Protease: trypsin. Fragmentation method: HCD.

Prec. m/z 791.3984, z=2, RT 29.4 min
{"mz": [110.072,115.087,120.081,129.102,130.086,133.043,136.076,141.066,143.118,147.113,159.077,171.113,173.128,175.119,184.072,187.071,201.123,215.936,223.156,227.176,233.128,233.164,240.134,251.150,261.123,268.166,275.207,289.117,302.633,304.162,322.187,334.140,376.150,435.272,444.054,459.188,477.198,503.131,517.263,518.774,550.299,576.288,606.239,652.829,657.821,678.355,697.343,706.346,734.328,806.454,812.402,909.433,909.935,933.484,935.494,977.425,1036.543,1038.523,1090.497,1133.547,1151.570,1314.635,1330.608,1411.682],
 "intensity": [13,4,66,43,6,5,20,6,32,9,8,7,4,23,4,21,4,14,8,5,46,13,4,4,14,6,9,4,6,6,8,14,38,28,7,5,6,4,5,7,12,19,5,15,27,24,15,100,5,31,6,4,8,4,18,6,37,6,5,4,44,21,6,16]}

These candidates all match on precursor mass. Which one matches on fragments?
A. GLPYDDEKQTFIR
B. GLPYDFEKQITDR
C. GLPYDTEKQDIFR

It is C, GLPYDTEKQDIFR.

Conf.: 0.99
Peak assignments:
- y1+, 175.119
- y2+, 322.187
- y3+, 435.272
- y4+, 550.299
- y5+, 678.355
- y6+, 806.454
- y7+, 935.494
- y8+, 1036.543
- y8++, 518.774
- y9+, 1151.570
- y9++, 576.288
- y10+, 1314.635
- y10++, 657.821
- y11+, 1411.682
- y11++, 706.346
- b2+, 171.113
- b3+, 268.166
- y11-H2O++, 697.343
- a2+, 143.118
- int. PY-CO, 233.128
- int. PY, 261.123
- int. PYD, 376.150
- int. PYDT, 477.198
- int. PYDTE, 606.239
- imm F, 120.081
- imm Y, 136.076